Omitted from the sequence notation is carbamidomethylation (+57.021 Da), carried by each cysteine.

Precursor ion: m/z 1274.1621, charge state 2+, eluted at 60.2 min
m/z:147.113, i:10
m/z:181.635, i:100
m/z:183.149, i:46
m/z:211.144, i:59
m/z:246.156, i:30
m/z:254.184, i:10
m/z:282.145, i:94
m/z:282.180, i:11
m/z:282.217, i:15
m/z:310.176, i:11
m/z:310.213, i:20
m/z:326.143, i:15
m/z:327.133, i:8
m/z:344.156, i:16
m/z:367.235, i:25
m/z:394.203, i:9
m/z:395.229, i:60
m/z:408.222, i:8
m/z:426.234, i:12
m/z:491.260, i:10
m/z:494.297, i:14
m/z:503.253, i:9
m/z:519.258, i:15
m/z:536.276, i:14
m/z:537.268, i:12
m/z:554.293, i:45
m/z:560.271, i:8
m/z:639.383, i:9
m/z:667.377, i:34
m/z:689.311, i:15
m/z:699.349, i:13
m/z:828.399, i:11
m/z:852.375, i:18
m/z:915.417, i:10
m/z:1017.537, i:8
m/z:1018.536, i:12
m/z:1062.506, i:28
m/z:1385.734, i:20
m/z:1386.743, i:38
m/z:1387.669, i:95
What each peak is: 147.113 -> y1 | 310.176 -> y2 | 560.271 -> y4 | 689.311 -> y5 | 852.375 -> y6 | 1062.506 -> y8 | 282.145 -> b3 | 395.229 -> b4 | 494.297 -> b5 | 367.235 -> a4 | 282.180 -> internal APL | 310.213 -> internal PLV | 326.143 -> internal PGGN | 344.156 -> internal SQQ | 426.234 -> internal PLSQ | 503.253 -> internal PLYE | 554.293 -> internal PLSQQ | 667.377 -> internal PLSQQI
Putative peptide: (ac)-AAPLVPLSQQIPGGNPLYESYYK
Match confidence: 0.90
Mods: acetylation on the N-terminus
Chemical formula: C119H179N27O35
Calculated mass: 2546.3057 Da
Error: +1.6 ppm
Explained intensity: 45%
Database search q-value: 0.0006
Protein: Epidermal growth factor receptor substrate 15-like 1 (Eps15l1, Q60902)
Position in protein: 2-24
Neutral mass: 2546.310 Da
Order not fixed by the main ion series: A1-P3, P6-N15, P16-L17, S20-Y21

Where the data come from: Origin (species): Mus musculus. Protease for the digest: trypsin. Instrument: Orbitrap Eclipse, HCD.